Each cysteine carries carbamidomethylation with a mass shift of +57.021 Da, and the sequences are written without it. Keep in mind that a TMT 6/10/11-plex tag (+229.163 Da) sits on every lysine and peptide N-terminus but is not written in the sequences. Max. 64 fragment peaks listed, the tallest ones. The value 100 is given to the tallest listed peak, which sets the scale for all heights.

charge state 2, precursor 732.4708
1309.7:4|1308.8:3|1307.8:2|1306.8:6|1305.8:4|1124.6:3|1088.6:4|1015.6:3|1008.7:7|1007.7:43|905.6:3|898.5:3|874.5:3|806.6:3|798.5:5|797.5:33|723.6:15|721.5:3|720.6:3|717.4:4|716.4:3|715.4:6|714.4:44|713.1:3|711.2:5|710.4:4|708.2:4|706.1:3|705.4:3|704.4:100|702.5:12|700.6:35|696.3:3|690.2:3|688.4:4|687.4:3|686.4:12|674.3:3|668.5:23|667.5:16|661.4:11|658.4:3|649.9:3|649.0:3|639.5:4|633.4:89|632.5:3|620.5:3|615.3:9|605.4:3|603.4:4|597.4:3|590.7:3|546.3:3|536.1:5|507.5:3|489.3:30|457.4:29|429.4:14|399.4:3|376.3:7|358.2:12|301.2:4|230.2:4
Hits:
* AGVPLPPNLK (0.99)
Formula: C63[13C]8H120N14[15N]2O16; Calculated mass: 1462.9277 Da; Mass error: -0.5 ppm; Share of listed intensity explained: 37%; Bond coverage: 8 of 9; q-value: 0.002; Measured neutral mass: 1462.927 Da
Marked peaks:
376.3 y1
489.3 y2
603.4 y3
700.6 y4
797.5 y5
399.4 y5++
1007.7 y7
301.2 b1
358.2 b2
457.4 b3
667.5 b5
429.4 a3
639.5 a5
723.6 precursor-H2O++
798.5 y5 M+1
1008.7 y7 M+1

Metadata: Sample: Mus musculus. The digest was prepared with trypsin. Mass spectrometer Orbitrap Fusion Lumos, fragmentation CID. Fragment m/z values are accurate only to about 0.5.